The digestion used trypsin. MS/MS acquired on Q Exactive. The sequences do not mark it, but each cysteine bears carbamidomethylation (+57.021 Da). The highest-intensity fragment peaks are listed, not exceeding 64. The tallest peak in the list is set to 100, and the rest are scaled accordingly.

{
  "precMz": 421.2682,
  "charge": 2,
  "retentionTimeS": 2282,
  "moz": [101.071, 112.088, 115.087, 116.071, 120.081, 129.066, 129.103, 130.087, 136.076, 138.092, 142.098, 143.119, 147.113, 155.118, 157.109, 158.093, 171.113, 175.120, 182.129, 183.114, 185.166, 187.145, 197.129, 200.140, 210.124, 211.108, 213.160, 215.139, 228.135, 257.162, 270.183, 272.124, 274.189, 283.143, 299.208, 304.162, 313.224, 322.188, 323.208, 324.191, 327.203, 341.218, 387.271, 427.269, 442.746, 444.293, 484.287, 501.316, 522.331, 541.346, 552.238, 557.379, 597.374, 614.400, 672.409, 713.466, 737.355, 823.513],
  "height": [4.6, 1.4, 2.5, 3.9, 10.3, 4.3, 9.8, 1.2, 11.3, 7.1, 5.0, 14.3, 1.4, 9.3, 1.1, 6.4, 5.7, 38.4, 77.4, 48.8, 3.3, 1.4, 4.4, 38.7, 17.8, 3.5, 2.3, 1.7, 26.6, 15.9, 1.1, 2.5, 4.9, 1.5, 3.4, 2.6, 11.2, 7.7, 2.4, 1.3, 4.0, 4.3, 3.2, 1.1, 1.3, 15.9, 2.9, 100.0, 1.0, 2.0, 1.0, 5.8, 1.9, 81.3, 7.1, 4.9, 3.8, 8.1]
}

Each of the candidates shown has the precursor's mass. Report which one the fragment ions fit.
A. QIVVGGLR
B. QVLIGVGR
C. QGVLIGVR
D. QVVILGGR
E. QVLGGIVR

It's E: QVLGGIVR. b and y ions that find a matching peak: 4 for A, 6 for B, 5 for C, 5 for D and 9 for E.

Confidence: 0.99
Peak assignments:
a1 101.071
imm. R-NH3 112.088
LG-CO internal 143.119
y1-H2O 157.109
y1-NH3 158.093
LG internal 171.113
y1 175.120
VL-CO internal 185.166
a2 200.140
b2-H2O 210.124
b2-NH3 211.108
VL internal 213.160
b2 228.135
y2-NH3 257.162
VLG internal 270.183
y2 274.189
a3 313.224
b3-H2O 323.208
b3-NH3 324.191
VLGG internal 327.203
b3 341.218
y3 387.271
y4-NH3 427.269
y4 444.293
y5-NH3 484.287
y5 501.316
y6-NH3 597.374
y6 614.400
y7 713.466